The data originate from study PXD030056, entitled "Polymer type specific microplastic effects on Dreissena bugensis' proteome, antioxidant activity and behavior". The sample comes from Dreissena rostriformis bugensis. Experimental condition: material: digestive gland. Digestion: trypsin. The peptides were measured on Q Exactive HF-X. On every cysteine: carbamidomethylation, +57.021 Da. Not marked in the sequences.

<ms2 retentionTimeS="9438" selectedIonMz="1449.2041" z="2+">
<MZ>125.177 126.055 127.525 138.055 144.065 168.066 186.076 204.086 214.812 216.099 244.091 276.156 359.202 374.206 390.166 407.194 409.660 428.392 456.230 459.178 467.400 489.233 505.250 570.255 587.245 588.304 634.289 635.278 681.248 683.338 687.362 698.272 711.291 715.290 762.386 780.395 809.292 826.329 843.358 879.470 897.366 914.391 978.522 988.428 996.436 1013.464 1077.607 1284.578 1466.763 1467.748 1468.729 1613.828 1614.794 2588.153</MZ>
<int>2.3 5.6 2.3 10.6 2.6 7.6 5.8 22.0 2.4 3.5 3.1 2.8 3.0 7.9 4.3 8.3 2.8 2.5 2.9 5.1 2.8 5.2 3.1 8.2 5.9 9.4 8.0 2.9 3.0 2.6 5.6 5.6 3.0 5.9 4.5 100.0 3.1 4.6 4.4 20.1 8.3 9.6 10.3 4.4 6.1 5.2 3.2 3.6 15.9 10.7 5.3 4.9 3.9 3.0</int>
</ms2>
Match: NTNEQGAQAVAEAFPEYVVVPLYMEK
Confidence: very high
Competing matches: none found
Calculated monoisotopic mass: 2896.3953 Da
Precursor error: -0.6 ppm
Order not fixed by the main ion series: N1-T2, N3-E4, G6-A7, A11-A13, P15-Y17, E25-K26
What each peak is: y2 at 276.16, y3 at 407.19, y4 at 570.26, y5 at 683.34, y6 at 780.40, y7 at 879.47, y8 at 978.52, y9 at 1077.61, y12 at 1466.76, y13 at 1613.83, b2 at 216.10, b4 at 459.18, b5 at 587.25, b7 at 715.29, b8 at 843.36, b9 at 914.39, b10 at 1013.46, b13 at 1284.58, y3-NH3 at 390.17, y6-H2O at 762.39, b7-NH3 at 698.27, b8-NH3 at 826.33, b9-NH3 at 897.37, b10-NH3 at 996.44, internal-NE at 244.09, internal-PLY at 374.21, internal-PEYV at 489.23, internal-PLYM at 505.25, internal-PEYVV at 588.30, internal-PLYME at 634.29